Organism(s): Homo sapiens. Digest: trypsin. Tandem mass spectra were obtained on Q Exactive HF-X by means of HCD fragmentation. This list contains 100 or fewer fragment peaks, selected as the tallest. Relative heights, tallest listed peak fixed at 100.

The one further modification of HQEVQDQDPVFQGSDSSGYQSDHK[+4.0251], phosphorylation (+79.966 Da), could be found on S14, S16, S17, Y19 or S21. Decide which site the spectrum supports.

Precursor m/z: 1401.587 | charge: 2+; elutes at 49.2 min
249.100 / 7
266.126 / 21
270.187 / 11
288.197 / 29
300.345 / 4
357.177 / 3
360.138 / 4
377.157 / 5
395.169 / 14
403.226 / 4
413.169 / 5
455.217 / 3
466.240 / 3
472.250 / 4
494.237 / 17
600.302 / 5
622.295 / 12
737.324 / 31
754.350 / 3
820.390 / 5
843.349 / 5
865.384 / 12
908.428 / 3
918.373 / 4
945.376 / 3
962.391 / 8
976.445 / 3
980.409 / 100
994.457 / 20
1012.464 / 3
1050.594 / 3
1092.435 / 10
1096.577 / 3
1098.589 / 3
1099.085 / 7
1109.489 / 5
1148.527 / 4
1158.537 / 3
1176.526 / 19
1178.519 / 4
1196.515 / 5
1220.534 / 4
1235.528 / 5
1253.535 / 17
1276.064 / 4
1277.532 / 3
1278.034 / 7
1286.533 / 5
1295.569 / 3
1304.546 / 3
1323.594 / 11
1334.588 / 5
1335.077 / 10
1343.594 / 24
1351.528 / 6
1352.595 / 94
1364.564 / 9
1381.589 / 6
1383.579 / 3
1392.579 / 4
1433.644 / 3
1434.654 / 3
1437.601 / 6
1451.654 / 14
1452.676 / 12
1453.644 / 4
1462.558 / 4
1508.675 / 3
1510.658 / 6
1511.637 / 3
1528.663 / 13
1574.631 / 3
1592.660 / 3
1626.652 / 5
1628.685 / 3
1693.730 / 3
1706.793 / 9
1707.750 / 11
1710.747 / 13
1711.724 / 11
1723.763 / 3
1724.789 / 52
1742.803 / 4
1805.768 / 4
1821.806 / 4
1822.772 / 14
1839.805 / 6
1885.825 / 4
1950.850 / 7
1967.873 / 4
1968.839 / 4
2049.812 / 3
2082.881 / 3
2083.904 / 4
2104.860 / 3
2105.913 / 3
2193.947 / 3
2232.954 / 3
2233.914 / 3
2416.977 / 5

The signal assigned to b19 at 2104.860 and b20 at 2232.954 is compatible with S21 and not with Y19. y7 at 918.373, b19 at 2104.860 and b20 at 2232.954 can be explained by S21 but not by S17. Placement on S21 fits y7 at 918.373, b19 at 2104.860 and b20 at 2232.954; placement on S16 does not. The modification is placed on S21, which gives HQEVQDQDPVFQGSDSSGYQS[+79.9663]DHK[+4.0251].

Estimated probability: 99%
Peak identities: {"288.20": "y2", "403.23": "y3", "918.37": "y7", "1092.44": "y9", "1351.53": "y12", "1626.65": "y14", "1822.77": "y16", "266.13": "b2", "395.17": "b3", "494.24": "b4", "622.30": "b5", "737.32": "b6", "865.38": "b7", "980.41": "b8", "1176.53": "b10", "1323.59": "b11", "1451.65": "b12", "1508.68": "b13", "1710.75": "b15", "2104.86": "b19", "2232.95": "b20", "270.19": "y2-H2O", "472.25": "y4-H3PO4", "600.30": "y5-H3PO4", "843.35": "y6-H2O", "820.39": "y7-H3PO4", "994.46": "y9-H3PO4", "1109.49": "y10-H3PO4", "1196.52": "y11-H3PO4", "1253.54": "y12-H3PO4", "1381.59": "y13-H3PO4", "1462.56": "y13-NH3", "1528.66": "y14-H3PO4", "1724.79": "y16-H3PO4", "1839.81": "y17-H3PO4", "1967.87": "y18-H3PO4", "2082.88": "y19-H3PO4", "249.10": "b2-NH3", "377.16": "b3-H2O", "962.39": "b8-H2O", "1158.54": "b10-H2O", "1433.64": "b12-H2O", "1434.65": "b12-NH3", "1693.73": "b15-NH3", "2416.98": "b22-H3PO4", "1277.53": "b23-H3PO4++", "466.24": "a4", "1352.60": "precursor-H3PO4++", "1392.58": "precursor-H2O++", "357.18": "int. QEV", "1278.03": "b23-H3PO4++ isotope"}